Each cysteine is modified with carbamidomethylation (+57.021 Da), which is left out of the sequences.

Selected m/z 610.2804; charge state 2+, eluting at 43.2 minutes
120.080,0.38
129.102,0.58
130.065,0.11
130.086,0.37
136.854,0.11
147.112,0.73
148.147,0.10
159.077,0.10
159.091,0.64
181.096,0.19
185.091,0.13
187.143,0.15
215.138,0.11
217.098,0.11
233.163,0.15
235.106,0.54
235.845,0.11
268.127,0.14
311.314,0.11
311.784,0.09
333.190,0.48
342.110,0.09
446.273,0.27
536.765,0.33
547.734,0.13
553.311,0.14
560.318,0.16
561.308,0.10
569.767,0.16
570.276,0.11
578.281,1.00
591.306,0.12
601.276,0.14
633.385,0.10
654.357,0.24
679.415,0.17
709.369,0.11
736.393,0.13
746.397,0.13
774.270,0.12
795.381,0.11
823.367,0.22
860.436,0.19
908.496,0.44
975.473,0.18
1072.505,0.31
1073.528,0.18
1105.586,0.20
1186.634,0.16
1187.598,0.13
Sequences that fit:
- M(+15.99)PDNWNLWK	very high, 99%
Modified residues: oxidation on M1 | Molecular formula: C56H78N14O15S | Precursor error: -2.4 ppm | Bonds covered: 8 of 8 | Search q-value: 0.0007 | Taxon: Caenorhabditis elegans
Ions assigned: 129.102 (y1-H2O) | 130.086 (y1-NH3) | 147.112 (y1) | 159.091 (Imm-W) | 181.096 (b2-CH4SO) | 217.098 (a2) | 333.190 (y2) | 342.110 (b3-H2O) | 446.273 (y3) | 536.765 (y8^2) | 560.318 (y4) | 578.281 (parent-CH4SO^2) | 601.276 (parent-H2O^2) | 746.397 (y5) | 774.270 (b6) | 823.367 (b7-CH4SO) | 860.436 (y6) | 975.473 (y7) | 1072.505 (y8)

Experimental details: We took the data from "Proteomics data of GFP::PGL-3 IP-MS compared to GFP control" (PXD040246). organism=Caenorhabditis elegans. Conditions of this sample: material: embryos; treatment: heat stress (26 °C); extract: GFP-Trap immunoprecipitation. For digestion, trypsin was used. The peptide ions were fragmented by HCD; the mass spectrometer was Orbitrap Exploris 480.